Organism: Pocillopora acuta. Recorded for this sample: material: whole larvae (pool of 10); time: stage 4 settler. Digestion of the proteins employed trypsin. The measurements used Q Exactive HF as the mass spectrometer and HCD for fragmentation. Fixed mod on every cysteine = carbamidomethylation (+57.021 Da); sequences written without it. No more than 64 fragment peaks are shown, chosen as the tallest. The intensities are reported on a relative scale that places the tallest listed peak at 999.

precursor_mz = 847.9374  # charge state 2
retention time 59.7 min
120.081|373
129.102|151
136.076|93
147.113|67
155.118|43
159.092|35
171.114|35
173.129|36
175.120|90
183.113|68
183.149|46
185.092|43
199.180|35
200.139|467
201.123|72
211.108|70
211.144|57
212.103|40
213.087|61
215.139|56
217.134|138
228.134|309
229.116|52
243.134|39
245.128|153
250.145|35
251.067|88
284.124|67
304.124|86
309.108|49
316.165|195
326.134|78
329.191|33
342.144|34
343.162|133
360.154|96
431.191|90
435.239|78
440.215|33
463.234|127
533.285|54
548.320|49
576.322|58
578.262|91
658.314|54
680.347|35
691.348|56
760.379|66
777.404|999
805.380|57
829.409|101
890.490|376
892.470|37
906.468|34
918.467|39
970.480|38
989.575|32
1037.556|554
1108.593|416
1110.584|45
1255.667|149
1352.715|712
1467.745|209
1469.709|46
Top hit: NIDPFAFLPFGFGPR - 99%
PTMs: none
Formula: C84H115N19O19
Precursor error: -0.8 ppm
Bonds covered: 11 of 14
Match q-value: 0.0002
Order taken from the database: N1-I2, G11-F12, G13-P14
Matched peaks: 175.120 is y1 +R, 329.191 is y3 +GP, 533.285 is y5 +GF, 680.347 is y6 +F, 777.404 is y7 +P, 890.490 is y8 +L, 1037.556 is y9 +F, 1108.593 is y10 +A, 1255.667 is y11 +F, 1352.715 is y12 +P, 1467.745 is y13 +D, 228.134 is b2 +NI, 343.162 is b3 +D, 440.215 is b4 +P, 658.314 is b6 +FA, 805.380 is b7 +F, 918.467 is b8 +L, 760.379 is y7-NH3, 211.108 is b2-NH3, 326.134 is b3-NH3, 200.139 is a2, 183.149 is int(LP-CO), 185.092 is int(DP-CO), 211.144 is int(LP), 213.087 is int(DP), 217.134 is int(PF-CO), 245.128 is int(PF), 316.165 is int(PFA), 360.154 is int(DPF), 431.191 is int(DPFA), 463.234 is int(PFAF), 576.322 is int(PFAFL), 120.081 is immonium F